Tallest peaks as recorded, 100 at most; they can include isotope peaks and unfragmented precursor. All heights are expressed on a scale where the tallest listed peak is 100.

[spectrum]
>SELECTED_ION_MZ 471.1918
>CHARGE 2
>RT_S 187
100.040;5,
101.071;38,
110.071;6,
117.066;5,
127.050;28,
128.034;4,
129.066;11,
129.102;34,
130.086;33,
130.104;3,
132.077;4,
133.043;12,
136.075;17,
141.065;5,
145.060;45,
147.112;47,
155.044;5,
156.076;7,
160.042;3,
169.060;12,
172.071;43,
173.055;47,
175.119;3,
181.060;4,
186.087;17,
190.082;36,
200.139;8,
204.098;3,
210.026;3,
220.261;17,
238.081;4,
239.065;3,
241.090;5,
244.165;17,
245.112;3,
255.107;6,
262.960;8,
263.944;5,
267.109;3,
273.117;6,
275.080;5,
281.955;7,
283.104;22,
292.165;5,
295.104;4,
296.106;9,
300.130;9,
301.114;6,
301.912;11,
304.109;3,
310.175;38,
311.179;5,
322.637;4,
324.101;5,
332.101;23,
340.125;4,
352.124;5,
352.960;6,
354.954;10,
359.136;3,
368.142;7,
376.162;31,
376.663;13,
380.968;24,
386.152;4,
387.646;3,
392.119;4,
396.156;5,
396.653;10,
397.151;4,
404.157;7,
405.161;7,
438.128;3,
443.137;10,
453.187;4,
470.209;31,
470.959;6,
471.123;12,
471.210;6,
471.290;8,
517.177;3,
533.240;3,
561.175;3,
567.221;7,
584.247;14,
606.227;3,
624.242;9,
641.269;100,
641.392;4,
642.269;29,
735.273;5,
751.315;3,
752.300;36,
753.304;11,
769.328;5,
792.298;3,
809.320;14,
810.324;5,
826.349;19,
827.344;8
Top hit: N[+0.9840]GQGNC[+57.0215]YK
Confidence in the match: 99%
PTMs: deamidation on N1 and carbamidomethylation on C6 | Formula: C37H56N12O15S | Error: -1.9 ppm | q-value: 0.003 | Taxon: Homo sapiens | Observed mass: 940.369 Da | Order not fixed by the main ion series: N5-C6
Matched peaks:
- 147.11: y1
- 310.18: y2
- 584.25: y4
- 641.27: y5
- 769.33: y6
- 826.35: y7
- 173.06: b2
- 301.11: b3
- 129.10: y1-18
- 130.09: y1-17
- 292.17: y2-18
- 567.22: y4-17
- 624.24: y5-17
- 752.30: y6-17
- 809.32: y7-17
- 405.16: y7-17^2
- 155.04: b2-18
- 283.10: b3-18
- 340.13: b4-18
- 145.06: a2
- 273.12: a3
- 172.07: int GN
- 186.09: int GQ
- 275.08: int NC[+57.0215]
- 296.11: int C[+57.0215]Y-28
- 300.13: int QGN
- 324.10: int C[+57.0215]Y
- 332.10: int GNC[+57.0215]
- 101.07: immonium Q
- 133.04: immonium C(cam)
- 136.08: immonium Y
- 130.10: y1-18 M+1
- 311.18: y2 M+1
- 642.27: y5 M+1
- 753.30: y6-17 M+1
- 810.32: y7-17 M+1

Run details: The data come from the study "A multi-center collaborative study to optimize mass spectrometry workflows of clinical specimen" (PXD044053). Taxon: Homo sapiens. Protein digestion was performed with trypsin. Fragment ions were generated by HCD.